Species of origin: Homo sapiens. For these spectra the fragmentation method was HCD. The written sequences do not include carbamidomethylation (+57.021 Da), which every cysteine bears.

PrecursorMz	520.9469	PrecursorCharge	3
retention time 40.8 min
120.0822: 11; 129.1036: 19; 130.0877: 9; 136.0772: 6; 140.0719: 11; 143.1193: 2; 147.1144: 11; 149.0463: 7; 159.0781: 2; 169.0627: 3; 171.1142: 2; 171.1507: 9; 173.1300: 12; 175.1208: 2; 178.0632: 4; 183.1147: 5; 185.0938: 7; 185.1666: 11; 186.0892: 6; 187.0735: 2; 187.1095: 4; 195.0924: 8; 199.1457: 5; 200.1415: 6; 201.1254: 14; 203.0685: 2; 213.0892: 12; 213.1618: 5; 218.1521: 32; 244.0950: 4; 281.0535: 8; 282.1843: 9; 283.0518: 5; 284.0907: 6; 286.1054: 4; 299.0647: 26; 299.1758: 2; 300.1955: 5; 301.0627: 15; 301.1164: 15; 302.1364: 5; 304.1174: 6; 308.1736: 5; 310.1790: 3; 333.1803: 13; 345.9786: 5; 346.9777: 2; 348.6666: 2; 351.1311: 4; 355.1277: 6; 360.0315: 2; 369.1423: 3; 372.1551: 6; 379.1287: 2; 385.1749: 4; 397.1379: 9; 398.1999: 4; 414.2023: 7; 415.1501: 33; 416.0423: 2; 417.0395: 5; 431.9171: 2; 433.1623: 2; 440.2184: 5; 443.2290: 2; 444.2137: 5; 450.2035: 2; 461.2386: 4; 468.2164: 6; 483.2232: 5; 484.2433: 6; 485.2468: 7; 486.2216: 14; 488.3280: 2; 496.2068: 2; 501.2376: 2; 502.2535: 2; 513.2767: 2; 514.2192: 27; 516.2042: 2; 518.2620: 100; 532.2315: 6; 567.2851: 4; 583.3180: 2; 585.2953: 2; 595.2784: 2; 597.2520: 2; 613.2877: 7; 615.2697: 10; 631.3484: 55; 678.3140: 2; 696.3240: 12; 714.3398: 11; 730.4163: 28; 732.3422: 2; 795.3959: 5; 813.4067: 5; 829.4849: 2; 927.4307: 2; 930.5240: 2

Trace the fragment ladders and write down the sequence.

The precursor appears at m/z 520.9469 with charge 3+; its neutral mass is 1559.819 Da.

y ions, from the C-terminus, starting at water plus a proton (19.018):
y1 147.1144: +128.0966 = K
y2 218.1521: +71.0377 = A
y3 333.1803: +115.0282 = D
y4 461.2386: +128.0583 = Q
y5 518.2620: +57.0234 = G
y6 631.3484: +113.0864 = L/I
y7 730.4163: +99.0679 = V
y8 829.4849: +99.0686 = V
Taking the last y ion from MH+ leaves 731.34 = a gap, not read here

For the b series, read from the N-terminus and start from a proton (1.007):
b? 433.1623: +432.1550 = a gap, not read here
b? 532.2315: +99.0692 = V
b? 732.3422: +200.1107 = a gap (could be L/I + S, or T + V, in either order)

What the steps support is [gap 432.1550]V[gap 200.1107]VVLGQDAK; they leave the rest open. Read L as L or I.

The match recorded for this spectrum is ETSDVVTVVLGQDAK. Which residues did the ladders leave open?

432.1550 = ETSD (calculated 432.149)
200.1107 = VT (calculated 200.116)
Its calculated mass is 1559.804 Da, and the precursor gives 1559.819.

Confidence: firm, 99%
Interpreted peaks: 518.2620 [y5], 631.3484 [y6], 415.1501 [b4-H2O], 218.1521 [y2], 730.4163 [y7], 514.2192 [b5-H2O], 129.1036 [y1-H2O], 301.1164 [GQD internal], 201.1254 [y2-NH3], 333.1803 [y3], 213.0892 [b2-H2O], 714.3398 [b7-H2O], 185.1666 [VL-CO internal], 147.1144 [y1], 130.0877 [y1-NH3], 282.1843 [VVT-H2O internal], 171.1507 [VV-CO internal], 613.2877 [b6-H2O], 414.2023 [LGQD internal], 186.0892 [GQ internal], 532.2315 [b5], 200.1415 [y2-H2O], 372.1551 [GQDA internal], 304.1174 [TSD internal], 302.1364 [SDV internal], 199.1457 [VV internal], 813.4067 [b8-H2O], 444.2137 [y4-NH3], 213.1618 [VL internal], 300.1955 [VVT internal], 286.1054 [TSD-H2O internal], 461.2386 [y4], 244.0950 [QD internal], 829.4849 [y8], 443.2290 [y4-H2O], 203.0685 [SD internal], 171.1142 [LG internal], 299.1758 [LGQ internal], 732.3422 [b7], 187.0735 [DA internal], 433.1623 [b4], 501.2376 [y5-NH3], 143.1193 [LG-CO internal], 159.0781 [DA-CO internal]